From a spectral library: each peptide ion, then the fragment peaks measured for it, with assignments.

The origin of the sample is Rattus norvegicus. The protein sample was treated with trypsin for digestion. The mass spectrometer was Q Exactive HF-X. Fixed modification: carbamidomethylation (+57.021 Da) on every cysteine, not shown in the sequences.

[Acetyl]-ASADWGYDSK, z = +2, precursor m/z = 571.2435
84.081   15 imm K-NH3; 85.551   12; 86.060   22 a1
94.544   15; 99.402   15; 114.055   38 b1
128.764   13; 129.102   28 y1-H2O; 131.081   80 internal SA-CO
147.113   19 y1; 159.076   86 internal SA; 159.092   76 imm W
183.076   52 b2-H2O; 190.869   11; 199.781   14
201.087   64 b2; 214.476   12; 216.134   13 y2-H2O
226.119   67; 227.872   18; 227.883   16
234.145   100 y2; 254.113   54 b3-H2O; 274.103   88 internal SAD
302.113   19 internal DW; 338.791   13; 349.170   35 y3
359.133   14 internal DWG; 387.837   13; 438.104   14
512.234   15 y4; 527.106   15; 569.256   77 y5
589.135   12; 637.048   15; 755.335   60 y6
861.697   14; 870.359   27 y7; 955.442   17
1110.888   13; 1179.673   12
Probability correct: 0.99